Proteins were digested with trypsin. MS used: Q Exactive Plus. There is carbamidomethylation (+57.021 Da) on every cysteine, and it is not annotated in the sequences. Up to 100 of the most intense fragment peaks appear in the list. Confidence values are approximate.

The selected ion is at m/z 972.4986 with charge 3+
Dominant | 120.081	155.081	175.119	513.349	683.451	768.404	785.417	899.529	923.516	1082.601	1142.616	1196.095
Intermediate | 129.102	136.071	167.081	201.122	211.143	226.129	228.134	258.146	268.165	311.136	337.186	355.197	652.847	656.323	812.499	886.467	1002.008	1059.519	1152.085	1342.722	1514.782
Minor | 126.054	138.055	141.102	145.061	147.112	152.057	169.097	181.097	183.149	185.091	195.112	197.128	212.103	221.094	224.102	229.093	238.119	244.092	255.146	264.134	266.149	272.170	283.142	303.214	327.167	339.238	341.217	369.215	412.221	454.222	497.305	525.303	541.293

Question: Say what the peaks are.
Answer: 175.119 = y1+ +R; 303.214 = y2+ +K; 513.349 = y4+ +PL; 683.451 = y6+ +GI; 812.499 = y7+ +E; 899.529 = y8+ +S; 1142.616 = y10+ +NE; 1342.722 = y12+ +SI; 1514.782 = y14+ +GD; 1002.008 = y18++; 1059.519 = y19++ +D; 1196.095 = y22++ +SSV; 145.061 = b2+ +SG; 258.146 = b3+ +L; 355.197 = b4+ +P; 412.221 = b5+ +G; 525.303 = b6+ +L; 337.186 = b4-H2O+; 497.305 = a6+; 155.081 = int PG; 183.149 = int LP-CO; 201.122 = int LS; 211.143 = int LP; 228.134 = int IN; 229.093 = int NN; 244.092 = int NE; 268.165 = int GLP; 339.238 = int PLK; 120.081 = F immonium

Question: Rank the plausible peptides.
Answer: SGLPGLSSVDINNFGDSINESEGIPLKR, probability 99%

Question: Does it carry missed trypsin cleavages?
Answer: 1 missed, following K27.